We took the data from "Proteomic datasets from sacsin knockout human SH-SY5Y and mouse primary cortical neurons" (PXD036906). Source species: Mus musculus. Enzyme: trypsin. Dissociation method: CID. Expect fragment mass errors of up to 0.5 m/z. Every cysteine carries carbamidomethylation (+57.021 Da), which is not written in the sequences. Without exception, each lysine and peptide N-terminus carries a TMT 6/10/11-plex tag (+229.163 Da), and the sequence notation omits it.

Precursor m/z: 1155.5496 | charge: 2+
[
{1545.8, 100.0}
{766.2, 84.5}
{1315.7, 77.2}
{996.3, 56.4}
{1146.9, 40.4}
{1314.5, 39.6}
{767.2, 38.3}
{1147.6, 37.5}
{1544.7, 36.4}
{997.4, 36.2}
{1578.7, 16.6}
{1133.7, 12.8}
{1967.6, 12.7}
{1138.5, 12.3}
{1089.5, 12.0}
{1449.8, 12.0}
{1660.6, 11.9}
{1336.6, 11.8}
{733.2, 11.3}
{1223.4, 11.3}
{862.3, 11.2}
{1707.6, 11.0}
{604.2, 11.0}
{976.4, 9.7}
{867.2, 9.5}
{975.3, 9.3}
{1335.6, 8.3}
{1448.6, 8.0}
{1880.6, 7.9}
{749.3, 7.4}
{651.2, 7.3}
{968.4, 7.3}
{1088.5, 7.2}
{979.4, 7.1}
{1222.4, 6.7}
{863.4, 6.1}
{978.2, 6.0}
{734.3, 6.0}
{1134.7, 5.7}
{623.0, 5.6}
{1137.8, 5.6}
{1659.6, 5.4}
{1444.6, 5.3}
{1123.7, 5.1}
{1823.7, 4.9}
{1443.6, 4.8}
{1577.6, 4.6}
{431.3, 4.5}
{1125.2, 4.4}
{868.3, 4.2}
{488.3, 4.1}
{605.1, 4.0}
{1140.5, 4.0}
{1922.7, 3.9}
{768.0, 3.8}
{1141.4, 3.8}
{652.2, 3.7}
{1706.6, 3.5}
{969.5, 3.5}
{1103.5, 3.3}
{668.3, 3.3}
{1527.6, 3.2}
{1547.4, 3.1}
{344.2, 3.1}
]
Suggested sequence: NSGYDTEPEIIEETNVDR
Est. probability: 0.99
Other possibilities: none
Modified residues: only the fixed ones
Elemental formula: C94[13C]4H153N24[15N]O39
Calculated mass: 2309.0862 Da
Explained intensity: 55%
Backbone bonds with an ion: 12 of 17
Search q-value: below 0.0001
Precursor neutral mass: 2309.085 Da
Order not shown by the fragments: P8-E9, T14-R18
Matched peaks: 344.2 is b1 | 431.3 is b2 | 488.3 is b3 | 604.2 is y5 | 605.1 is y5 isotope | 651.2 is b4 | 652.2 is b4 isotope | 733.2 is y6 | 734.3 is y6 isotope | 749.3 is b5-NH3 | 766.2 is b5 | 767.2 is b5 isotope | 862.3 is y7 | 863.4 is y7 isotope | 867.2 is b6 | 868.3 is b6 isotope | 968.4 is a7 | 975.3 is y8 | 978.2 is b7-H2O | 979.4 is b7-NH3 | 996.3 is b7 | 997.4 is b7 isotope | 1088.5 is y9 | 1146.9 is precursor-H2O^2 | 1222.4 is b9 | 1314.5 is y11 | 1335.6 is b10 | 1443.6 is y12 | 1444.6 is y12 isotope | 1448.6 is b11 | 1527.6 is y13-NH3 | 1544.7 is y13 | 1577.6 is b12 | 1659.6 is y14 | 1706.6 is b13